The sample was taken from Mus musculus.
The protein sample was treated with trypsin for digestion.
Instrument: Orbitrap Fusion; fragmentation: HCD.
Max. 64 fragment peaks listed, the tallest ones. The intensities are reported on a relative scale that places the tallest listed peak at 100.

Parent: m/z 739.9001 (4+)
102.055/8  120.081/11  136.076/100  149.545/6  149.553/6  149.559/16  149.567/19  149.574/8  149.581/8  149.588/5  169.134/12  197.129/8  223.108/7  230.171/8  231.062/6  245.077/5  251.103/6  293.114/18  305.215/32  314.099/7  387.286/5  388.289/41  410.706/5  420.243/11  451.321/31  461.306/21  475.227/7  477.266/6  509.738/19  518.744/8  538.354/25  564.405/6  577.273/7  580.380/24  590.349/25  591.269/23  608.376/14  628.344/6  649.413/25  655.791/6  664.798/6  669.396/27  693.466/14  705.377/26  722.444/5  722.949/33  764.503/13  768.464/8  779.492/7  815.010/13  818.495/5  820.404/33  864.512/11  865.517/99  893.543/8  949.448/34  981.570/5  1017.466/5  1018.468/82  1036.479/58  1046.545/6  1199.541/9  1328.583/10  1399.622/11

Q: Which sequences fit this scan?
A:
#1 (+304.21)-DGIDDESYEAIFK(+304.21)PVMSK(+304.21), probability 0.99

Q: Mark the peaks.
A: 102.06 = E immonium | 120.08 = F immonium | 136.08 = Y immonium | 169.13 = int(PV-CO) | 197.13 = int(PV) | 223.11 = int(SY-CO) | 231.06 = int(DD) | 245.08 = int(DE) | 251.10 = int(SY) | 293.11 = int(YE) | 305.22 = tag ion | 420.24 = b1 | 451.32 = y1 | 477.27 = b2 | 538.35 = y2 | 580.38 = int(FK(+304.21)) | 590.35 = b3 | 649.41 = y6 2+ | 669.40 = y3 | 693.47 = int(IFK(+304.21)) | 705.38 = b4 | 722.95 = y7 2+ | 764.50 = int(AIFK(+304.21)) | 768.46 = y4 | 779.49 = y8 2+ | 815.01 = y9 2+ | 820.40 = b5 | 865.52 = y5 | 949.45 = b6 | 1018.47 = b7-H2O | 1036.48 = b7 | 1046.55 = b13 2+ | 1199.54 = b8 | 1328.58 = b9 | 1399.62 = b10

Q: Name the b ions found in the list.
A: b1, b2, b3, b4, b5, b6, b7, b8, b9, b10 and b13.

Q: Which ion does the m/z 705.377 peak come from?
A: At m/z 705.377: b4, corresponding to the first 4 residues (DGID), charge 1+.